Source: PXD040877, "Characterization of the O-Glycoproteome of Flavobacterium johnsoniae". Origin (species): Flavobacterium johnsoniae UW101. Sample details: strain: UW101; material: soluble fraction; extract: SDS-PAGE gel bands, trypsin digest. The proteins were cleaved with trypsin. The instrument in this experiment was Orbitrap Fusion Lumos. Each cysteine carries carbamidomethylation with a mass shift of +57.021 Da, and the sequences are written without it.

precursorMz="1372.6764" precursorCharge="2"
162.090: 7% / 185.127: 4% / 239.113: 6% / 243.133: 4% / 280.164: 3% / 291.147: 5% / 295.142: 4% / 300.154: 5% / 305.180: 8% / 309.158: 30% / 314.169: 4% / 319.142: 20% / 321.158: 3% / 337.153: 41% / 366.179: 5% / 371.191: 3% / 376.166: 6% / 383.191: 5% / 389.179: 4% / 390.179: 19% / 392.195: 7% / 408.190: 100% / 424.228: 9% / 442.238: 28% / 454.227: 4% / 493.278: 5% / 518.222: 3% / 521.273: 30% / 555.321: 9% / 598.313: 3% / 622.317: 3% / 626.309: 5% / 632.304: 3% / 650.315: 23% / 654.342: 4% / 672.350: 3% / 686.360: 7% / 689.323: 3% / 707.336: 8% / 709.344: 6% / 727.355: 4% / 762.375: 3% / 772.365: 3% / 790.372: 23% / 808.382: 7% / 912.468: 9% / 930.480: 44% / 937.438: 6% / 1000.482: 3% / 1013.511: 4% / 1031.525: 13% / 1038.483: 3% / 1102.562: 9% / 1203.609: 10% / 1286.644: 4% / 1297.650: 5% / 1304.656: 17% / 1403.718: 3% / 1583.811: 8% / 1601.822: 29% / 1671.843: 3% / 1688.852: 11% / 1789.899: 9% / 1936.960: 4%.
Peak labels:
* 305.180 = y3 +TGK
* 442.238 = y4 +H
* 555.321 = y5 +I
* 686.360 = y6 +M
* 930.480 = y8 +PF
* 1031.525 = y9 +T
* 1102.562 = y10 +A
* 1203.609 = y11 +T
* 1304.656 = y12 +T
* 1403.718 = y13 +V
* 1601.822 = y15 +PT
* 1688.852 = y16 +S
* 1789.899 = y17 +T
* 1936.960 = y18 +F
* 337.153 = b2 +(ac)-FF
* 408.190 = b3 +A
* 521.273 = b4 +L
* 650.315 = b5 +E
* 707.336 = b6 +G
* 808.382 = b7 +T
* 424.228 = y4-18
* 912.468 = y8-18
* 1013.511 = y9-18
* 1286.644 = y12-18
* 1583.811 = y15-18
* 1671.843 = y16-17
* 319.142 = b2-18
* 390.179 = b3-18
* 632.304 = b5-18
* 689.323 = b6-18
* 790.372 = b7-18
* 937.438 = b8-18
* 1038.483 = b9-18
* 162.090 = a1
* 309.158 = a2
* 493.278 = a4
* 622.317 = a5
* 185.127 = int(AL)
* 239.113 = int(HT)
* 243.133 = int(LE)
* 300.154 = int(LEG)
* 314.169 = int(ALE)
* 371.191 = int(ALEG)
* 376.166 = int(PFM)
* 392.195 = int(FMI)
* 626.309 = int(PFMIH)
* 727.355 = int(PFMIHT)
Top candidate: (ac)-FFALEGTFTSPTVTTATPFMIHTGK - 0.90
Formula: C128H190N28O37S | Share of listed intensity explained: 90% | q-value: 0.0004 | Stretches of unproven order: F1-F2, P11-T12, P18-F19, T23-K25